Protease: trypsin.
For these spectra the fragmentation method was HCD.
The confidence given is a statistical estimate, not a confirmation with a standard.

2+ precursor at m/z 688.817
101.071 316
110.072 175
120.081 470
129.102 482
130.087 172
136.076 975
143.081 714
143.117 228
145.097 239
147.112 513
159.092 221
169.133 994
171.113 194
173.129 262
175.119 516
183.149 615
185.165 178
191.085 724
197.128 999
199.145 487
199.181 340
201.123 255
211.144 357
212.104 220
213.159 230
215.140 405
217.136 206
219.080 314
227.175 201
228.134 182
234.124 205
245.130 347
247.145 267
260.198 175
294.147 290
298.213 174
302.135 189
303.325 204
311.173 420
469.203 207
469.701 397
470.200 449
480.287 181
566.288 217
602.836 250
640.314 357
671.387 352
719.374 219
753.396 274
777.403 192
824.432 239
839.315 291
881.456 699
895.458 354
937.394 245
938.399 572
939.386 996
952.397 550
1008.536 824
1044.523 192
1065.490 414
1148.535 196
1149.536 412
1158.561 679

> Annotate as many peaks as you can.
y1 +K (147.112); y2 +L (260.198); y4 +GY (480.287); y5 +C(+57.02) (640.314); y6 +I (753.396); y7 +A (824.432); y8 +G (881.456); y9 +Y (1044.523); y11 +GG (1158.561); b2 +SM (219.080); y1-H2O (129.102); y1-NH3 (130.087); a2 (191.085); Y immonium (136.076)

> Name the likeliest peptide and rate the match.
  SMGGYGAIC(+57.02)GYLK, probability 99%

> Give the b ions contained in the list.
b2.

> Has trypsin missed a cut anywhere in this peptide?
It has none.

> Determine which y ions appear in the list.
y1, y2, y4, y5, y6, y7, y8, y9 and y11.

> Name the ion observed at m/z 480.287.
It is y4 at m/z 480.287: the last 4 residues (GYLK), charge 1+.